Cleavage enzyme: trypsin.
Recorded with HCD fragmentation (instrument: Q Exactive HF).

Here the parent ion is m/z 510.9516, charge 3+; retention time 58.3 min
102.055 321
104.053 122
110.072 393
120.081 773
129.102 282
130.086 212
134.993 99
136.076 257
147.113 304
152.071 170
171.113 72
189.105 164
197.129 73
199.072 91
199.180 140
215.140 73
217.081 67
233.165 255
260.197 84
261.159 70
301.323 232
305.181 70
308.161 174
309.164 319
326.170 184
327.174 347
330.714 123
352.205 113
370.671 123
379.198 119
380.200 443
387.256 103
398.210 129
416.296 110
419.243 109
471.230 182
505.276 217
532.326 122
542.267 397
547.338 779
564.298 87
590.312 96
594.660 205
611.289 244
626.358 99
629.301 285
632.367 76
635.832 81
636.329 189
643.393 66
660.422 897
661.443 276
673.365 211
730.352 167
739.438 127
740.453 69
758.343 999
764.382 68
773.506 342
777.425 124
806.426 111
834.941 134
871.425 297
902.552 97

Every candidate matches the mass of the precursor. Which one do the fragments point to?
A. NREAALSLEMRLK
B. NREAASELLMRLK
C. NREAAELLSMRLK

NREAASELLMRLK, option B. Matched b and y ion counts: 7 for A, 15 for B and 7 for C.

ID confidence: 99%
Assigned peaks:
immonium E 102.06
immonium M 104.05
y_1-18 129.10
y_1-17 130.09
y_1 147.11
internal SE-18 199.07
internal SE 217.08
y_2 260.20
y_5(2+) 330.71
b_7-18(2+) 370.67
y_6(2+) 387.26
y_3 416.30
b_4 471.23
precursor-17(3+) 505.28
b_5 542.27
y_4 547.34
b_6-18 611.29
b_6 629.30
b_11(2+) 636.33
y_5-17 643.39
y_5 660.42
a_7 730.35
b_7 758.34
y_6 773.51
b_8 871.43
y_7 902.55